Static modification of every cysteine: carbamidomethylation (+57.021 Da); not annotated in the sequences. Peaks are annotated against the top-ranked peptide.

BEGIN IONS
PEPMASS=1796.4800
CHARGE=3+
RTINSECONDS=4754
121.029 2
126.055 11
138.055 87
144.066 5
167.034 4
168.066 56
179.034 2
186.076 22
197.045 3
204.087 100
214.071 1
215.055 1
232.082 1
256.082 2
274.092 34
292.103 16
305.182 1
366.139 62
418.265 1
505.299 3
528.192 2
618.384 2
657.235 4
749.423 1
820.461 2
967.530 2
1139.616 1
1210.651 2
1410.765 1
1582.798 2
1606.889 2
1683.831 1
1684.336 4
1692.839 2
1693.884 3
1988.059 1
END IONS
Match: no reliable match
Precursor neutral mass: 5386.418 Da

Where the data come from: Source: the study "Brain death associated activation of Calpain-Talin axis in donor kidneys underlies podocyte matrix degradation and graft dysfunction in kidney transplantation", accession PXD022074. Organism(s): Homo sapiens. Enzyme used for proteolysis: trypsin. Note that the instrument was Q Exactive HF.